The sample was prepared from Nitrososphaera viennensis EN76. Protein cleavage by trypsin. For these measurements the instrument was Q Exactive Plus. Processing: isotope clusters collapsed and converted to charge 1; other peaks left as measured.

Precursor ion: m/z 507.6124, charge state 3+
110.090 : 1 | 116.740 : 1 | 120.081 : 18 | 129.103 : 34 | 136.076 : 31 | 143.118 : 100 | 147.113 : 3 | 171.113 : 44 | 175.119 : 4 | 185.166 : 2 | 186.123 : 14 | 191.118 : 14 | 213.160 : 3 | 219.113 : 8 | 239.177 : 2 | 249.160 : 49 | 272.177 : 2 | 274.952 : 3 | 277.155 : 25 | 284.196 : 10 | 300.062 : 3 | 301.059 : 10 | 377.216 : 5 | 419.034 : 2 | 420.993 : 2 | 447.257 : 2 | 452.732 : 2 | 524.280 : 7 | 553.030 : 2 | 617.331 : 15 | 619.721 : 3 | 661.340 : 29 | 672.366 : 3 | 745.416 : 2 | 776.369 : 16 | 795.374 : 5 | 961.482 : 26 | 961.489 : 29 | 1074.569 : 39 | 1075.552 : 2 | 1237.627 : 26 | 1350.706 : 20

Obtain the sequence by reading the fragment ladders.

The precursor at m/z 507.6124 with charge 3+ has a neutral mass of 1519.815 Da.

The y series is read from the C-terminus and starts from water plus a proton (19.018):
y1 175.119: +156.101 = R
y3 377.216: +202.097 = a mass that would fit A + M, or T + T
y4 524.280: +147.064 = F
y5 661.340: +137.060 = H
y6 776.369: +115.029 = D
y8 961.482: +185.113 = a mass that would fit G + K
y9 1074.569: +113.087 = L/I
y10 1237.627: +163.058 = Y
y11 1350.706: +113.079 = L/I
From the last y ion to the intact peptide (MH+): 170.12 = a mass that would fit A + V, or G + L/I

Reading from the N-terminal end, the b series starts at a proton (1.007):
b2 171.113: +170.106 = a mass that would fit A + V, or G + L/I
b3 284.196: +113.083 = L/I
b4 447.257: +163.061 = Y

Result: <170.106>LYL<185.113>DHF<202.097>R, incomplete where a mass is shown. I and L are not distinguished.

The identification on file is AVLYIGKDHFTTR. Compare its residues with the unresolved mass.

AV accounts for the 170.106 gap (calc. 170.106).
GK accounts for the 185.113 gap (calc. 185.116).
TT accounts for the 202.097 gap (calc. 202.095).
Calculated mass 1519.815 Da; observed 1519.815 Da.

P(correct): 0.99
Interpreted peaks: y1 at 175.119 | y3 at 377.216 | y4 at 524.280 | y5 at 661.340 | y6 at 776.369 | y7++ at 452.732 | y8 at 961.482 | y9 at 1074.569 | y10 at 1237.627 | y11 at 1350.706 | b2 at 171.113 | b3 at 284.196 | b4 at 447.257 | a2 at 143.118 | internal VL-CO at 185.166 | internal GK at 186.123 | internal VL at 213.160 | internal LY-CO at 249.160 | internal LY at 277.155 | immonium F at 120.081 | immonium Y at 136.076